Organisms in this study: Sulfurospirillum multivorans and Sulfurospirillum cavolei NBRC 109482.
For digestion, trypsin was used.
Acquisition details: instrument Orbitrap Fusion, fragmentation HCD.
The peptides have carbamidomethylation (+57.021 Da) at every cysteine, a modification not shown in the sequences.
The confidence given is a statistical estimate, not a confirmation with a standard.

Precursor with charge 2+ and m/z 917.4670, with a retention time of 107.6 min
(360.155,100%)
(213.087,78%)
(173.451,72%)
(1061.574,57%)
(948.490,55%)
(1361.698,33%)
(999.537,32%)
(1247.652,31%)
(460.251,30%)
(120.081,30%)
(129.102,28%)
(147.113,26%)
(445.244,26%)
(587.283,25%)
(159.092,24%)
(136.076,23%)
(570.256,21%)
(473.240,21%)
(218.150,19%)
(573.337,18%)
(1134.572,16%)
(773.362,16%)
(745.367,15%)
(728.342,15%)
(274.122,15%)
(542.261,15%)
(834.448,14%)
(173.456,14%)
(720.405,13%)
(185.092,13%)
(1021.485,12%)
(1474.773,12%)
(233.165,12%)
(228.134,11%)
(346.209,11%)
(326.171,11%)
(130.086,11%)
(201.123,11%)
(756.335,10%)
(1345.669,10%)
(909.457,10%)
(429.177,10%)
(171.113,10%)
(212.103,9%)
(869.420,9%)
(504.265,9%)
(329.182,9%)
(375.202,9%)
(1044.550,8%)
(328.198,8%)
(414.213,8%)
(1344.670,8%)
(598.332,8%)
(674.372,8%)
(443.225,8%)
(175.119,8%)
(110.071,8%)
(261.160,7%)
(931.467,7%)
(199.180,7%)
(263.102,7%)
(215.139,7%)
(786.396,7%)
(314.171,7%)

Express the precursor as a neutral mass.
1832.919 Da; that is (m/z − 1.00728) times 2.

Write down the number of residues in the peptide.
Number of residues: 15.

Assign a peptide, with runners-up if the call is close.
PDFLNWLNNFLNQAK
Confidence in the match: confident, 99%

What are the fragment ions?
360.155 (b3) | 213.087 (b2) | 1061.574 (y9) | 948.490 (y8) | 1361.698 (y11) | 1247.652 (y10) | 460.251 (y4) | 120.081 (imm(F)) | 129.102 (y1-H2O) | 147.113 (y1) | 445.244 (a4) | 587.283 (b5) | 159.092 (imm(W)) | 570.256 (b5-NH3) | 473.240 (b4) | 218.150 (y2) | 573.337 (y5) | 773.362 (b6) | 745.367 (a6) | 834.448 (y7) | 720.405 (y6) | 185.092 (a2) | 1474.773 (y12) | 233.165 (int. FL-CO) | 228.134 (int. LN) | 346.209 (y3) | 130.086 (y1-NH3) | 201.123 (y2-NH3) | 756.335 (b6-NH3) | 1345.669 (y11-NH3 M+1) | 869.420 (b7-NH3) | 329.182 (y3-NH3) | 375.202 (int. FLN) | 1044.550 (y9-NH3) | 328.198 (y3-H2O) | 414.213 (int. LNW) | 1344.670 (y11-NH3) | 443.225 (y4-NH3) | 261.160 (int. FL) | 931.467 (y8-NH3) | 263.102 (int. DF)

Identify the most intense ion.
m/z 360.155, ion b3, the first 3 residues (PDF), charge 1+.

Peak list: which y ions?
y1, y2, y3, y4, y5, y6, y7, y8, y9, y10, y11 and y12.

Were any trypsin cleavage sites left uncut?
None present.